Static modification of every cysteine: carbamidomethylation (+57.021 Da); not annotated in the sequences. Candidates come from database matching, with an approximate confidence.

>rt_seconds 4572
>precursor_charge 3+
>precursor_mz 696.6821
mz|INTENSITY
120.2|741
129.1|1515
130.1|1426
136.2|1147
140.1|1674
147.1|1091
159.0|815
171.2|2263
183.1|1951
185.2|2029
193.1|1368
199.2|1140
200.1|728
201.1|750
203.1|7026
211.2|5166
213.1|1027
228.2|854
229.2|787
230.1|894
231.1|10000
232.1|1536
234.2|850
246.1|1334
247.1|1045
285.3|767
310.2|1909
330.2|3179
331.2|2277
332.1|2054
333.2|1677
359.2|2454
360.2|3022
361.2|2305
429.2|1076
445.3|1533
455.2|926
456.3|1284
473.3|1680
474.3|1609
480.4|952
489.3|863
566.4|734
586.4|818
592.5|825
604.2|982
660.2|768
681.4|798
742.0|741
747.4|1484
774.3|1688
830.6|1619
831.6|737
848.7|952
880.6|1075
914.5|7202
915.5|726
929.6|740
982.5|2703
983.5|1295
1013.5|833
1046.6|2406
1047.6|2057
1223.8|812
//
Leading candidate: TEVVIDFTHPDVVM(+15.99)DNLK, 99%
Mods: oxidation on M14 | Mass error: -0.0 ppm | Matched intensity: 37% | Bond coverage: 9 of 17 | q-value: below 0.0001 | Protein: 4-hydroxy-tetrahydrodipicolinate reductase (dapB, A0QVR3) | Residues: 46-63 | Observed mass: 2087.024 Da | Residues whose order the peaks leave open: T1-E2, D6-T8, P10-M14, D15-N16
Peak labels:
  120.2 immonium F
  129.1 y1-18
  147.1 y1
  203.1 a2
  213.1 b2-18
  231.1 b2
  330.2 b3
  429.2 b4
  489.3 y4
  592.5 y10^2+
  774.3 y13^2+
  830.6 y14^2+
  914.5 b16^2+
  929.6 y16^2+
  1046.6 y9

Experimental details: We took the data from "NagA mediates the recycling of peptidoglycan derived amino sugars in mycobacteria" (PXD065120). In terms of species, the sample is from Mycolicibacterium smegmatis. Recorded for this sample: material: whole cells; medium: Middlebrook 7H9; time: mid-exponential phase (OD600 0.8); genotype: nagA deletion mutant. Protein digestion was performed with trypsin. The instrument was Orbitrap Fusion. MS2 resolution: low (0.5 m/z tolerance).